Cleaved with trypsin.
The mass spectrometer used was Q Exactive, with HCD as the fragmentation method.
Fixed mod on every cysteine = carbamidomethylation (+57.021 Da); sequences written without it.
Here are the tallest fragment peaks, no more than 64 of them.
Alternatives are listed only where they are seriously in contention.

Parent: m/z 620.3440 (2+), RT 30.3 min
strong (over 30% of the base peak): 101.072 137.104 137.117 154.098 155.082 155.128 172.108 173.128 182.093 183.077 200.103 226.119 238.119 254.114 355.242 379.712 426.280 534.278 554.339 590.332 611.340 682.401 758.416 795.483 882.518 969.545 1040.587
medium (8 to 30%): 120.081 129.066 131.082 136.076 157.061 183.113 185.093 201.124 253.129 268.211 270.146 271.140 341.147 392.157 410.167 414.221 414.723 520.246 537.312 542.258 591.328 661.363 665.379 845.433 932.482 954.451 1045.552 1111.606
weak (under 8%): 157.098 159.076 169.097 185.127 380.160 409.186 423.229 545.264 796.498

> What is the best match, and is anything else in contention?
QAASSLQQASLK(+8)
Est. probability: 0.99
Close rivals: nothing close

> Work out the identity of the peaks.
y(1)+ at 155.128, y(2)+ at 268.211, y(3)+ at 355.242, y(4)+ at 426.280, y(5)+ at 554.339, y(6)+ at 682.401, y(7)+ at 795.483, y(8)+ at 882.518, y(9)+ at 969.545, y(10)+ at 1040.587, b(2)+ at 200.103, b(3)+ at 271.140, y(1)-H2O+ at 137.117, y(5)-NH3+ at 537.312, y(6)-NH3+ at 665.379, b(2)-H2O+ at 182.093, b(2)-NH3+ at 183.077, b(3)-H2O+ at 253.129, b(3)-NH3+ at 254.114, b(4)-NH3+ at 341.147, a(1)+ at 101.072, a(2)+ at 172.108, p-H2O++ at 611.340, internal AS-CO at 131.082, internal AS at 159.076, internal SL-CO at 173.128, internal SL-H2O at 183.113, internal SL at 201.124

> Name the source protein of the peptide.
Stress-70 protein, mitochondrial (HSPA9, P38646, Homo sapiens), residues 635 to 646.

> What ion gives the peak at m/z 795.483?
The peak at m/z 795.483 is the ion y(7)+, which here means the last 7 residues (LQQASLK), charge 1+.

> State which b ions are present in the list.
b2 and b3.

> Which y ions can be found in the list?
y1, y2, y3, y4, y5, y6, y7, y8, y9 and y10.